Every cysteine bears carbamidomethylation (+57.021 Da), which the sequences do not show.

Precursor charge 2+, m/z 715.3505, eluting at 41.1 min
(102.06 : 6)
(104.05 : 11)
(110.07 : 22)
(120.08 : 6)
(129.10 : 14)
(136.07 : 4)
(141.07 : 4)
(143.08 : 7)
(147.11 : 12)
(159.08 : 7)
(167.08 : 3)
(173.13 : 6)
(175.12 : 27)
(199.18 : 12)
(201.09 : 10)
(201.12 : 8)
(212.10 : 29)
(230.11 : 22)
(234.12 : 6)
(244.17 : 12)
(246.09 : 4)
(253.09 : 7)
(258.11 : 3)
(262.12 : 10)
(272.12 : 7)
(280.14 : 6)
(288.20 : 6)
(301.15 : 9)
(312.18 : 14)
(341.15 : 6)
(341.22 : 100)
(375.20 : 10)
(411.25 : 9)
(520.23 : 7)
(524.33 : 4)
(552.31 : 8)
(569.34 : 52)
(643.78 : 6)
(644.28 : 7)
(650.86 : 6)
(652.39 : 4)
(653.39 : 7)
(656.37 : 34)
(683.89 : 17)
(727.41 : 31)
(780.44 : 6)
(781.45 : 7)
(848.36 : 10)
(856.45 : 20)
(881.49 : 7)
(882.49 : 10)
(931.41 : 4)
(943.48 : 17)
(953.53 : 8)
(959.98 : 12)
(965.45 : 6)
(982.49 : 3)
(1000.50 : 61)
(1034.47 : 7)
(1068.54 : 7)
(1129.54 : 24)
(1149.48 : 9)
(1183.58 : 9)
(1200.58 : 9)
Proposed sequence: ASAAEGSEASPPSLR
How sure: confident
Other candidates: n/a
Precursor mass error: +1.4 ppm
Intensity explained: 49%
Cleavages seen: 11 of 14
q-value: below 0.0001
Observed mass: 1428.686 Da
Assigned peaks:
- 175.12: y1
- 288.20: y2
- 569.34: y5
- 656.37: y6
- 727.41: y7
- 856.45: y8
- 943.48: y9
- 1000.50: y10
- 1129.54: y11
- 1200.58: y12
- 159.08: b2
- 230.11: b3
- 301.15: b4
- 552.31: y5-17
- 982.49: y10-18
- 141.07: b2-18
- 212.10: b3-18
- 143.08: internal-AA
- 173.13: internal-SL-28
- 201.09: internal-AE
- 201.12: internal-SL
- 258.11: internal-AEG
- 272.12: internal-AAE
- 102.06: immonium E
Probable co-eluting peptide: MNDDATQQLVHR/2 at m/z 714.34, with b2 246.09, y2 312.18, y3 411.25, y4 524.33, y6 780.44, y7 881.49

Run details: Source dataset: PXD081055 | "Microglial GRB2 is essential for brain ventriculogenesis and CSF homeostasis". The sample is from Mus musculus. Sample details: material: whole brain; genotype: wild type (Grb2 fl/fl control). Digestion was done with trypsin. Peptides were fragmented with HCD and the spectra were recorded on Q Exactive Plus.